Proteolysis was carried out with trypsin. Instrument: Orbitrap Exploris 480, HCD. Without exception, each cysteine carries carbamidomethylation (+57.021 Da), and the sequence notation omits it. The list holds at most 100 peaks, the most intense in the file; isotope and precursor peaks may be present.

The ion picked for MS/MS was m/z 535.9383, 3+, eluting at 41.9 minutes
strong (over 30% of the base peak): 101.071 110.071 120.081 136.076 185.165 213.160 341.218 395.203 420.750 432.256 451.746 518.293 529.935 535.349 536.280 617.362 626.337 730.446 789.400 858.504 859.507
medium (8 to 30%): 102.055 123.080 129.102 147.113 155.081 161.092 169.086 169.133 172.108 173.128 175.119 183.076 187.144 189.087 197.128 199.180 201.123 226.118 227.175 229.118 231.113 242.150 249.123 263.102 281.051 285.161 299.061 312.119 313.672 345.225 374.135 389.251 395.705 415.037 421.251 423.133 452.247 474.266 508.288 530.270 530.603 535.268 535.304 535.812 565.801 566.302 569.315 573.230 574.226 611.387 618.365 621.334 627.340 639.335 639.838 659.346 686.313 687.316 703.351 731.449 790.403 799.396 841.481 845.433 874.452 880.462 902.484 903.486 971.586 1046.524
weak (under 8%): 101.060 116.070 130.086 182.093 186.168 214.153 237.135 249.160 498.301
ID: QAEFDILYGHGISR
Certainty: 99%
Modified residues: none | Elemental formula: C72H108N20O22 | Calculated mass: 1604.7947 Da | Precursor error: -1.0 ppm | Share of listed intensity explained: 42% | Cleavages seen: 9 of 13 | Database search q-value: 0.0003 | Precursor neutral mass: 1604.793 Da
Peak annotations: 175.12 y1 +R, 432.26 y4 +GIS, 569.32 y5 +H, 285.16 y5^2, 626.34 y6 +G, 313.67 y6^2, 789.40 y7 +Y, 395.20 y7^2, 902.48 y8 +L, 451.75 y8^2, 508.29 y9^2 +I, 565.80 y10^2 +D, 639.34 y11^2 +F, 182.09 b2-H2O, 183.08 b2-NH3, 312.12 b3-NH3, 573.23 b5-H2O, 686.31 b6-H2O, 799.40 b7-H2O, 101.07 a1, 172.11 a2, 529.94 p-H2O^3, 102.06 imm E, 110.07 imm H, 120.08 imm F, 136.08 imm Y, 395.71 y7^2 M+1, 452.25 y8^2 M+1, 530.27 p-H2O^3 M+1, 530.60 p-H2O^3 M+2, 566.30 y10^2 M+1, 627.34 y6 M+1, 639.84 y11^2 M+1, 687.32 b6-H2O M+1, 790.40 y7 M+1, 903.49 y8 M+1